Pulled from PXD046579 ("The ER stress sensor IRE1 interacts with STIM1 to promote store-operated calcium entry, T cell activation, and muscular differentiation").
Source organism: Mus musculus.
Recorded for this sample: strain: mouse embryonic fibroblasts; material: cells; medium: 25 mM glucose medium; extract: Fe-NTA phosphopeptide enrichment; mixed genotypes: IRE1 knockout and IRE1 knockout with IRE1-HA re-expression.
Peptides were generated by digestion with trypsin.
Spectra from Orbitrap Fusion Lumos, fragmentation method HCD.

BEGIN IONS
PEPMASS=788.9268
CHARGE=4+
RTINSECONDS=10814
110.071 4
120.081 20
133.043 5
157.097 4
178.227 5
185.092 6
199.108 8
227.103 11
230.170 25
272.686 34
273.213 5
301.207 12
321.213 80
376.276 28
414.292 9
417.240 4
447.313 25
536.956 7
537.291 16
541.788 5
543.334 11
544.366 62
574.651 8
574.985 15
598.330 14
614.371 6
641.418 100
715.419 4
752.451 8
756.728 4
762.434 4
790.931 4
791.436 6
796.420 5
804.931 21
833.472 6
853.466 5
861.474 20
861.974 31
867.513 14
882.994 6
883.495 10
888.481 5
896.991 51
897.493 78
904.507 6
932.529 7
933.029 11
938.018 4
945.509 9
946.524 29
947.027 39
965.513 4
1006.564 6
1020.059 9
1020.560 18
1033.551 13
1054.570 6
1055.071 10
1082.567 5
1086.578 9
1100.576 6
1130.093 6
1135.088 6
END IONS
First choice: (tmt)-ALEATTEHIRQELAVFC(cam)SPEPPAK(tmt)
Conf.: very strong
Close rivals: -
Mods: a TMT 6/10/11-plex tag on the N-terminus, carbamidomethylation on C17 and a TMT 6/10/11-plex tag on K24 | Precursor mass error: +1.2 ppm | Matched intensity: 85% | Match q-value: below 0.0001
Annotated peaks:
110.07 → immonium H
120.08 → immonium F
133.04 → immonium C(cam)
157.10 → internal-SP-CO
185.09 → internal-SP
199.11 → internal-PE-CO
227.10 → internal-PE
230.17 → whole tag
272.69 → y3++
273.21 → a1
301.21 → b1
321.21 → y4++
376.28 → y1
414.29 → b2
447.31 → y2
536.96 → b12+++
541.79 → b8++
543.33 → b3
544.37 → y3
574.65 → b13+++
574.99 → b13+++ isotope
598.33 → b9++
614.37 → b4
641.42 → y4
715.42 → b5
752.45 → y5-H2O
796.42 → b12-NH3++
804.93 → b12++
861.47 → b13++
861.97 → b13++ isotope
867.51 → y6
888.48 → b14-NH3++
896.99 → b14++
897.49 → b14++ isotope
938.02 → b15-NH3++
945.51 → b7
946.52 → b15++
947.03 → b15++ isotope
1020.06 → b16++
1020.56 → b16++ isotope
1054.57 → a8
1082.57 → b8
1135.09 → b18-NH3++